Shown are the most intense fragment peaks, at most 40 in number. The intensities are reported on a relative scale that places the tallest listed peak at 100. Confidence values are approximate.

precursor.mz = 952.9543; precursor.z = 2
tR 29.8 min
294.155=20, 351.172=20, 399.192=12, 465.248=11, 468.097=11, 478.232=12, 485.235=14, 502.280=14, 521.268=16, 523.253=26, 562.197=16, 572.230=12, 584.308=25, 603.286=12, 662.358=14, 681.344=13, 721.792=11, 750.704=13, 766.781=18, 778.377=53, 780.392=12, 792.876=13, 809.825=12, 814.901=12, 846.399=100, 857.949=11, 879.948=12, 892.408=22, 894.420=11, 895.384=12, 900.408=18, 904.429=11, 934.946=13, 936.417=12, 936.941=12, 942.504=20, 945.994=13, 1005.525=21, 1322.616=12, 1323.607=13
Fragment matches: 523.253 y4 | 778.377 y7 | 892.408 y8 | 846.399 y16²⁺ | 584.308 b6 | 900.408 b9 | 894.420 y17-H2O²⁺ | 485.235 internal PTTAN
Putative peptide: VNPTTANSDLNPGTTQM(ox)K
Estimated probability: 0.90
Modifications: oxidation on M17; Precursor error: -0.3 ppm; Share of listed intensity explained: 38%; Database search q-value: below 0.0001; Species: Homo sapiens

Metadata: In terms of species, the sample is from Homo sapiens. The sample: material: cerebral cortex; clinical group: chronic traumatic encephalopathy; extract: sarkosyl-insoluble fraction. Digestion of the proteins employed trypsin. Instrument of acquisition: timsTOF Pro.